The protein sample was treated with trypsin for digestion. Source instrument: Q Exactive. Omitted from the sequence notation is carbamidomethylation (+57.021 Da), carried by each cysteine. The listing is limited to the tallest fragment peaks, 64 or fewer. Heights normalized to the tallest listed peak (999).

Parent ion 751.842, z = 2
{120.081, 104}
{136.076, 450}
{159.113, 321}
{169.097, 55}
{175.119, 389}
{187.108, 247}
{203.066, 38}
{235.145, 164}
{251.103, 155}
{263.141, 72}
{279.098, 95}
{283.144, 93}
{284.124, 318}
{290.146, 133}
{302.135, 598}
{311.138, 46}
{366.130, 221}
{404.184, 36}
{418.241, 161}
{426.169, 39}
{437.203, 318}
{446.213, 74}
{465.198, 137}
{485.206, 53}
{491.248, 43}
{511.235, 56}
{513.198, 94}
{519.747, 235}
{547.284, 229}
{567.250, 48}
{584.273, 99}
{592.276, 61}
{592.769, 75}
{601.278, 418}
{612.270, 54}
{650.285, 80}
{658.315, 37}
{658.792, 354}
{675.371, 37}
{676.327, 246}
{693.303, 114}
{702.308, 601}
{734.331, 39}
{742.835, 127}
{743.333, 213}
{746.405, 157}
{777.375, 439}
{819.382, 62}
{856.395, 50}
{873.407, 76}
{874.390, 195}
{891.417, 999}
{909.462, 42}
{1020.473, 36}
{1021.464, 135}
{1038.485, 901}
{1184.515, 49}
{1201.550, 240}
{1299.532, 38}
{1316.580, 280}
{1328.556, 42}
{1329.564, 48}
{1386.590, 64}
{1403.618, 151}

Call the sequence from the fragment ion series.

The precursor m/z of 751.842 at charge 2+ translates to a neutral mass of 1501.669 Da.

The y series is read from the C-terminus and starts from water plus a proton (19.018):
y1 175.119: +156.101 = R
y2 290.146: +115.027 = D
y3 418.241: +128.095 = K
y4 547.284: +129.043 = E
y5 676.327: +129.043 = E
y6 777.375: +101.048 = T
y7 891.417: +114.042 = N
y8 1038.485: +147.068 = F
y9 1201.550: +163.065 = Y
y10 1316.580: +115.030 = D
y11 1403.618: +87.038 = S
Difference between MH+ and the last y ion: 99.06 = V

b series from the N-terminal end, starting value H+ (1.007):
b2 187.108: +186.101 = a gap that could be S + V
b3 302.135: +115.027 = D
b4 465.198: +163.063 = Y
b5 612.270: +147.072 = F
b(n) 1328.556: +716.286 = residues left unassigned
(MH+ - H2O) less the final b ion: 156.11 = R

It matches VSDYFNTEEKDR, which is 1501.669 Da by calculation.

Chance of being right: 0.99
Labelled peaks:
F immonium: 120.081
Y immonium: 136.076
a2: 159.113
b2-H2O: 169.097
y1: 175.119
b2: 187.108
internal SD: 203.066
internal DY-CO: 251.103
internal DY: 279.098
internal YF-CO: 283.144
b3-H2O: 284.124
y2: 290.146
b3: 302.135
internal YF: 311.138
internal SDY: 366.130
y3: 418.241
internal DYF: 426.169
y7-H2O++: 437.203
y7++: 446.213
b4: 465.198
y8-NH3++: 511.235
internal SDYF: 513.198
y8++: 519.747
y4: 547.284
a5: 584.273
y9-H2O++: 592.276
y9-NH3++: 592.769
y9++: 601.278
b5: 612.270
y10-NH3++: 650.285
y5-H2O: 658.315
y10++: 658.792
y5: 676.327
y11-H2O++: 693.303
y11++: 702.308
parent-H2O++: 742.835
parent-NH3++: 743.333
y6: 777.375
y7-H2O: 873.407
y7-NH3: 874.390
y7: 891.417
y8-H2O: 1020.473
y8-NH3: 1021.464
y8: 1038.485
y9-NH3: 1184.515
y9: 1201.550
y10: 1316.580
b11: 1328.556
b11 iso1: 1329.564
y11-NH3: 1386.590
y11: 1403.618